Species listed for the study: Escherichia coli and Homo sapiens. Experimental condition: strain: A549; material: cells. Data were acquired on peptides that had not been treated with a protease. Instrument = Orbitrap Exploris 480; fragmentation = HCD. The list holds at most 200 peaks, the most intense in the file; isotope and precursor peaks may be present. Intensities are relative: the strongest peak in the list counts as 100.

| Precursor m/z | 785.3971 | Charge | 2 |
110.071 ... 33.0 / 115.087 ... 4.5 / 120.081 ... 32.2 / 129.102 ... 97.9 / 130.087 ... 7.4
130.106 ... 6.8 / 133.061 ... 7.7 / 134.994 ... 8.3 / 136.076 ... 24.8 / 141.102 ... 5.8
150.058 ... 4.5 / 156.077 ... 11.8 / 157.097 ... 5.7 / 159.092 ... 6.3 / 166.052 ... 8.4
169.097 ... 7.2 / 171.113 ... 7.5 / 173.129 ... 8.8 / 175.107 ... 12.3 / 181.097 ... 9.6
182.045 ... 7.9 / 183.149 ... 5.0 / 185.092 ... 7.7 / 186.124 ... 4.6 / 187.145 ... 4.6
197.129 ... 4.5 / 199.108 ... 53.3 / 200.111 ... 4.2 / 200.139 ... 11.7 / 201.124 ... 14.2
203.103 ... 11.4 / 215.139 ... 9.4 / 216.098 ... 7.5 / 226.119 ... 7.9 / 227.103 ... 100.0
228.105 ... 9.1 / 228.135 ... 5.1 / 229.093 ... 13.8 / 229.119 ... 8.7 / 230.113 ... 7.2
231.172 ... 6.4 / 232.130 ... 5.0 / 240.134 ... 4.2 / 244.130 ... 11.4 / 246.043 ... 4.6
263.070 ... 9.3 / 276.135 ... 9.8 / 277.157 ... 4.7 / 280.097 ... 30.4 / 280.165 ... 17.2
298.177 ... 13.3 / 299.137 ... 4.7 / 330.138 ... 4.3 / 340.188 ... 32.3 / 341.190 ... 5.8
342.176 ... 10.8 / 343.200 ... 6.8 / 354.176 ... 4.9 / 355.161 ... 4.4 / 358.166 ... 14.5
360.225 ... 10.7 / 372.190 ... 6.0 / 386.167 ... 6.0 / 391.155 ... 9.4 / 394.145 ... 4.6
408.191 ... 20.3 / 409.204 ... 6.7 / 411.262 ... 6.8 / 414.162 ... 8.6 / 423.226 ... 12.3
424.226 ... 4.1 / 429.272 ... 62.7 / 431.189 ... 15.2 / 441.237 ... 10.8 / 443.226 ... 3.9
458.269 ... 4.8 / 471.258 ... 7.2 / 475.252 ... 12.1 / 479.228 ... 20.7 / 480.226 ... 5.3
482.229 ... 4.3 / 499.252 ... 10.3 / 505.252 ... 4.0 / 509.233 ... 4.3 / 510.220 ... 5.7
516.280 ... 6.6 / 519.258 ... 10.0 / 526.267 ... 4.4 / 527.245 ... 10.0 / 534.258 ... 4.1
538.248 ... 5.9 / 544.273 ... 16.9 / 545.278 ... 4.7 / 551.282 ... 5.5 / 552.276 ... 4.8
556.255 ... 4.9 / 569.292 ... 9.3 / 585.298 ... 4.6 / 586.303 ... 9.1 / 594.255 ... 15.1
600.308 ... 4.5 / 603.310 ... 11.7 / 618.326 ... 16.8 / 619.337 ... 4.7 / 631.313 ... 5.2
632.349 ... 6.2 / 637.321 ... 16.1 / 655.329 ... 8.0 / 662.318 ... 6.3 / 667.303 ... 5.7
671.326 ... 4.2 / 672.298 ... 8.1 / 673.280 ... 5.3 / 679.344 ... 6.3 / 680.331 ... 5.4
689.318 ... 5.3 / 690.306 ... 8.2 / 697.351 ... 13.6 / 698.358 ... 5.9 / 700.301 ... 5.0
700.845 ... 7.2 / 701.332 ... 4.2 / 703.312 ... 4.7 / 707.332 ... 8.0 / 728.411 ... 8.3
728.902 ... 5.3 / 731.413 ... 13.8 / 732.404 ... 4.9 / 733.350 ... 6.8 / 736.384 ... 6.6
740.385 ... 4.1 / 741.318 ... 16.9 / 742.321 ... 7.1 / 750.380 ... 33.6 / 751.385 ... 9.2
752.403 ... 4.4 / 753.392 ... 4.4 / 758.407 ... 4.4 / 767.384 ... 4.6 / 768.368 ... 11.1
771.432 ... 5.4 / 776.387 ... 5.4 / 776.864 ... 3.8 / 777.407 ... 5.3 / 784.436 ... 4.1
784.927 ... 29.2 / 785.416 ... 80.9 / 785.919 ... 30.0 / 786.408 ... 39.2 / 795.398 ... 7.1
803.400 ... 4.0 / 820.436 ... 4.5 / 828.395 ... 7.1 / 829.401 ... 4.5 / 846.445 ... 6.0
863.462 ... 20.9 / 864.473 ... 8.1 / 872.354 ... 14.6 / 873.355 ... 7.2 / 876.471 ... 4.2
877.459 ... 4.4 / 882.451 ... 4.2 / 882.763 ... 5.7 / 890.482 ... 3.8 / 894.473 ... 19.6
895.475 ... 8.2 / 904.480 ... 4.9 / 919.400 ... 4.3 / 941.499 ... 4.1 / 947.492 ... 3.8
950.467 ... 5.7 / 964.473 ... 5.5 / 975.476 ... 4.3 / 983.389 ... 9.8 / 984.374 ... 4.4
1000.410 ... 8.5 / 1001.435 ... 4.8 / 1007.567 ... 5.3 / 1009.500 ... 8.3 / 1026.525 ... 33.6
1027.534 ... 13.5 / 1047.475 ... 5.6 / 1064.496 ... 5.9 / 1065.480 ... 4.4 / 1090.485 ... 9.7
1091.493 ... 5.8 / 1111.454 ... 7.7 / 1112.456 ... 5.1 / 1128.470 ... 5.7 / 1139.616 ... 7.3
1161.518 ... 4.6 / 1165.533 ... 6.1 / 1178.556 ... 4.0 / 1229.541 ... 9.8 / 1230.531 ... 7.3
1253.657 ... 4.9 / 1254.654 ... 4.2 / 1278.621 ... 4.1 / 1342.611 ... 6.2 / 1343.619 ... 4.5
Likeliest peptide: TTNNLYIFQDKVN - near certain, 99%
Chemical formula: C70H108N18O23
Theoretical neutral mass: 1568.7835 Da
Precursor error: -2.4 ppm
Matched intensity: 23%
Backbone bonds with an ion: 11 of 12
Species: Homo sapiens
Neutral mass: 1568.780 Da
Peak annotations: F immonium (120.08), y1 (133.06), Y immonium (136.08), a2 (175.11), b2-H2O (185.09), b2 (203.10), y2 (232.13), b3-H2O (299.14), internal TNN (330.14), internal NNL (342.18), y3-NH3 (343.20), y3 (360.23), internal QDK (372.19), b4-NH3 (414.16), y7-H2O(2+) (423.23), internal YIF (424.23), b4 (431.19), internal TNNL (443.23), internal QDKV (471.26), y4 (475.25), y8-NH3(2+) (505.25), a5 (516.28), internal FQDK (519.26), b5-H2O (526.27), b5-NH3 (527.25), b5 (544.27), b5 13C (545.28), y5-H2O (585.30), y5 (603.31), y10-H2O(2+) (618.33), a6 (679.34), b6-NH3 (690.31), b6 (707.33), y6-NH3 (733.35), y6 (750.38), y6 13C (751.39), precursor-H2O(2+) (776.39), b7-NH3 (803.40), y7 (863.46), y7 13C (864.47), b8-NH3 (950.47), y8-NH3 (1009.50), y8 (1026.53), y8 13C (1027.53), y9 (1139.62), y10 (1253.66), y10 13C (1254.65)